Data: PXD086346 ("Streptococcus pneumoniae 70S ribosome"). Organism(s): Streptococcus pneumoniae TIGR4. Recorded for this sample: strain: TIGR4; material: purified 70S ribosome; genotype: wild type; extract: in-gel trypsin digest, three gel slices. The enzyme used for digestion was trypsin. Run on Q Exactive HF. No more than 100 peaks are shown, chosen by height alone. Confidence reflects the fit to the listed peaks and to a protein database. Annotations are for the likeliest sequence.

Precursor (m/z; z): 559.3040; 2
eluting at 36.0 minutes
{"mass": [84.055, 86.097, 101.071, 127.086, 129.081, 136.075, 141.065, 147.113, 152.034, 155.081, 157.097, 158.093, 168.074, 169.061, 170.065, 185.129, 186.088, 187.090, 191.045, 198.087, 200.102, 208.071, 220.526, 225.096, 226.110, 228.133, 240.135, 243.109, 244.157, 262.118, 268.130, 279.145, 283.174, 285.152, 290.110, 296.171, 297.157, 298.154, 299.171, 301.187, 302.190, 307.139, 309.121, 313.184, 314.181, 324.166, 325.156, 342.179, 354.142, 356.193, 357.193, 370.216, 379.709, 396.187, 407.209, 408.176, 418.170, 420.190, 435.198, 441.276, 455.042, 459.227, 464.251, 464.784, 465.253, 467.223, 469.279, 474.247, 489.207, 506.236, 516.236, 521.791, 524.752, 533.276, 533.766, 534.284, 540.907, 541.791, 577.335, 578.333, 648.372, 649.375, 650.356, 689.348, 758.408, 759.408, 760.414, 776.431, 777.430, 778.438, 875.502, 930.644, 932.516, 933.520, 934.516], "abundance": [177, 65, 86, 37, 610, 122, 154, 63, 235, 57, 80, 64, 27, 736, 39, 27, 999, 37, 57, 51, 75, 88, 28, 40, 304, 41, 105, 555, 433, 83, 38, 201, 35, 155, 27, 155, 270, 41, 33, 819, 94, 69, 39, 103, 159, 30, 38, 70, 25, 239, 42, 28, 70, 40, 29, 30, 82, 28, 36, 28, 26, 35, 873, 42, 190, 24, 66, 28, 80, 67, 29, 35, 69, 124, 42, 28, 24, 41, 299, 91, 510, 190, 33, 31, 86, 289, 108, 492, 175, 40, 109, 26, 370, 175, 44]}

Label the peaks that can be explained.
  186.09 b2
  464.25 y4
  301.19 y3
  169.06 b2-NH3
  243.11 b3
  648.37 y6
  776.43 y7
  932.52 y9
  577.34 y5
  759.41 y7-NH3
  356.19 int GVQA
  649.38 y6 iso1
  465.25 y4 iso1
  933.52 y9 iso1
  777.43 y7 iso1
  314.18 a4
  136.08 imm Y
  875.50 y8
  760.41 y7-NH3 iso1
  302.19 y3 iso1
  101.07 imm Q
  157.10 int GV
  200.10 int QA
  342.18 b4
  86.10 imm L/I
  158.09 a2
  147.11 y1
  155.08 int GP
  934.52 y9 iso2
  357.19 int GVQA iso1
  228.13 int VQ
  778.44 y7 iso2
  225.10 b3-H2O
  170.07 b2-NH3 iso1
  127.09 int GP-CO
  187.09 b2 iso1
  299.17 int VQA
  324.17 b4-H2O
  185.13 int AI
  168.07 b2-H2O

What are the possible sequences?
GQGVQAIYGPK [high]

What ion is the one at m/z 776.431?
m/z 776.431 is assigned as y7, that is, the last 7 residues (QAIYGPK), charge 1+.

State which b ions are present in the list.
b2, b3 and b4.

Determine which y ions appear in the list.
y1, y3, y4, y5, y6, y7, y8 and y9.

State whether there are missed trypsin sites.
No.